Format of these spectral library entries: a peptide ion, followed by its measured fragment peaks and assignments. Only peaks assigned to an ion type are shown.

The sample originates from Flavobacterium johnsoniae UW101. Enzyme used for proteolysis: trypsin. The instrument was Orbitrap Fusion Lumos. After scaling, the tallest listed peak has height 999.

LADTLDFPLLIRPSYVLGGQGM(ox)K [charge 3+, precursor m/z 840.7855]
-----
> 914.521 <999> "y17-CH4SO^2"
> 972.536 <988> "y18-CH4SO^2+i"
> 157.132 <796> "a2"
> 185.127 <767> "b2"
> 872.987 <745> "y16^2"
> 529.270 <738> "y6-CH4SO"
> 972.034 <651> "y18-CH4SO^2"
> 300.154 <579> "b3"
> 287.170 <540> "y3-CH4SO"
> 401.201 <506> "b4"
> 383.190 <480> "b4-H2O"
> 1088.567 <458> "y11-CH4SO"
> 330.164 <421> "internal DTL"
> 312.154 <399> "internal DTL-H2O"
> 642.353 <385> "y7-CH4SO"
> 288.117 <384> "internal ADT"
> 1004.034 <359> "y18^2"
> 593.268 <319> "y6"
> 946.521 <318> "y17^2"
> 270.107 <312> "internal ADT-H2O"
> 351.167 <301> "y3"
> 324.226 <299> "internal PLL"
> 1357.755 <285> "y13-CH4SO"
> 472.249 <277> "y5-CH4SO"
> 1681.962 <274> "y16-CH4SO+i"
> 1471.828 <268> "y14-CH4SO+i"
> 230.149 <253> "y2-CH4SO"
> 1680.961 <239> "y16-CH4SO"
> 445.190 <229> "internal DTLD"
> 593.409 <223> "internal PLLIR"
> 1152.562 <216> "y11"
> 1028.576 <203> "y19-CH4SO^2"
> 1470.826 <199> "y14-CH4SO"
> 1244.658 <180> "y12-CH4SO"
> 706.351 <165> "y7"
> 1629.915 <150> "y15-H2O"
> 360.154 <131> "internal DFP"
> 1584.905 <130> "y15-CH4SO+i"
> 294.146 <129> "y2"
> 1060.574 <123> "y19^2"
> 376.185 <116> "internal LDF"
> 243.107 <114> "internal GGQ"
> 1630.896 <108> "y15-NH3"
> 1744.960 <107> "y16"
> 1583.907 <106> "y15-CH4SO"
> 373.206 <106> "a4"
> 358.211 <104> "internal FPL"
-----
How sure: 0.99

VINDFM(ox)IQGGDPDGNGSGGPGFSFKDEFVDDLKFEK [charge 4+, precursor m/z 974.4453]
-----
> 185.164 <999> "a2"
> 423.222 <986> "y3"
> 524.179 <708> "internal NDFM(ox)"
> 664.399 <632> "y5"
> 213.086 <563> "internal DP"
> 736.330 <533> "b6"
> 377.144 <523> "internal NDF"
> 551.317 <515> "y4"
> 1384.648 <495> "y11"
> 894.452 <491> "y7"
> 213.159 <427> "b2"
> 779.425 <426> "y6"
> 1140.586 <369> "y9"
> 1081.519 <348> "y19^2"
> 993.519 <319> "y8"
> 384.150 <313> "internal PDGN"
> 410.136 <306> "internal DFM(ox)"
> 1024.497 <299> "y17^2"
> 1153.545 <299> "y21^2"
> 1239.575 <296> "y23^2+i"
> 270.107 <283> "internal GDP"
> 1269.621 <280> "y10"
> 230.076 <264> "internal ND"
> 295.109 <259> "internal FM(ox)"
> 442.228 <249> "b4"
> 358.134 <235> "internal QGGD"
> 719.307 <224> "b6-NH3"
> 589.295 <224> "b5"
> 185.091 <217> "internal DP-CO"
> 233.131 <214> "internal M(ox)I-CO"
> 1053.509 <214> "y18^2+i"
> 389.183 <206> "internal M(ox)IQ"
> 276.154 <193> "y2"
> 1512.744 <190> "y12"
> 1345.118 <179> "y25^2"
> 258.143 <174> "y2-H2O"
> 1746.845 <167> "y14"
> 343.159 <166> "internal IND"
> 1366.636 <161> "y11-H2O"
> 1239.080 <158> "y23^2"
> 261.125 <153> "internal M(ox)I"
> 1660.821 <149> "y13+i"
> 269.123 <138> "internal GGPG"
> 1336.615 <136> "y25-NH3^2"
> 242.149 <135> "internal IQ"
> 849.416 <128> "b7"
> 561.300 <126> "a5"
> 672.332 <124> "b6-CH4SO"
> 1230.560 <121> "y23-NH3^2"
> 330.128 <119> "internal VDD"
> 405.211 <119> "y3-H2O"
> 242.185 <118> "internal LK"
> 441.172 <116> "internal PDGNG"
> 1053.009 <114> "y18^2"
> 228.133 <109> "internal IN"
> 408.193 <109> "internal FM(ox)I"
> 977.477 <106> "b8"
> 277.117 <104> "internal EF"
> 1251.612 <98> "y10-H2O"
> 1659.823 <95> "y13"
> 536.250 <92> "internal FM(ox)IQ"
> 708.331 <92> "a6"
> 960.453 <91> "b8-NH3"
-----
How sure: 0.99

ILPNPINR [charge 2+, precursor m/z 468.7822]
-----
> 499.296 <999> "y4"
> 710.390 <805> "y6"
> 212.102 <416> "internal PN"
> 199.179 <348> "a2"
> 613.338 <197> "y5"
> 184.107 <109> "internal PN-CO"
> 355.698 <101> "y6^2"
> 175.118 <78> "y1"
> 227.174 <72> "b2"
> 250.152 <56> "y4^2"
> 482.270 <56> "y4-NH3"
> 183.148 <54> "internal LP-CO"
> 289.160 <51> "y2"
> 693.366 <41> "y6-NH3"
> 211.143 <38> "internal LP"
> 596.312 <33> "y5-NH3"
> 402.244 <31> "y3"
> 272.133 <24> "y2-NH3"
> 412.240 <22> "y7^2"
> 325.185 <20> "internal LPN"
> 307.172 <19> "y5^2"
> 309.153 <17> "internal PNP"
-----
How sure: 0.99